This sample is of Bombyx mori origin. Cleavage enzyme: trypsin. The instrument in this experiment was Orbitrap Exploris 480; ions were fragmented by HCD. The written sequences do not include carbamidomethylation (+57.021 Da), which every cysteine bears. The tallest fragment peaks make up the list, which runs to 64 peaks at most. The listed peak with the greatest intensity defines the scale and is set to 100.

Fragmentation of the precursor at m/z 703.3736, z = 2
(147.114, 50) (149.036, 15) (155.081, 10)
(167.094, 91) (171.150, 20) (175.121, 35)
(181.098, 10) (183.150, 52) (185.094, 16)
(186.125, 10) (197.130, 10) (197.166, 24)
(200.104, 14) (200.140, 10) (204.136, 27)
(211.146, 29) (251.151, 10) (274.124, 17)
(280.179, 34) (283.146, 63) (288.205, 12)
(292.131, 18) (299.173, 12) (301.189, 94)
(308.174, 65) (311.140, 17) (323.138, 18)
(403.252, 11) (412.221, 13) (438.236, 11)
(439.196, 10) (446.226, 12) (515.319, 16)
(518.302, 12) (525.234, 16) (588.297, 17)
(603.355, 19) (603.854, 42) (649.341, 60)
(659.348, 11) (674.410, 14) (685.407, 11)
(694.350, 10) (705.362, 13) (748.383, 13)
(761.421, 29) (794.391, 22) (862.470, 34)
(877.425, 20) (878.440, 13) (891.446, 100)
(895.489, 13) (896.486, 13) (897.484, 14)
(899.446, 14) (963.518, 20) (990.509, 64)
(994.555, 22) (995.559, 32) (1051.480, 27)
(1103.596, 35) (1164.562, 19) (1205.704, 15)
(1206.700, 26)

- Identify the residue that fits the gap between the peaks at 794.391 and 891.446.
  The distance between the peaks is 97.055, which fits the residue mass of proline (P), 97.053.

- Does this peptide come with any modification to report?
  None to report.

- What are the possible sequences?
  KIICPPGMAYGAK, 99%

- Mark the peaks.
  147.11 (y1); 200.14 (y2-18); 438.24 (y4); 446.23 (y9^2); 794.39 (y8); 891.45 (y9); 1051.48 (y10); 1164.56 (y11)

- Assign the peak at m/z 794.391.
  What appears at m/z 794.391 is y8, namely the last 8 residues (PGMAYGAK), charge 1+.

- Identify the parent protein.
  FK506-binding protein (FKBP45, Q4JI71), residues 368 to 380.

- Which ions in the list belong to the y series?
  y1, y4, y8, y9, y10 and y11.

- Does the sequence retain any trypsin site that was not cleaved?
  The enzyme failed to cut after K1, giving a count of 1.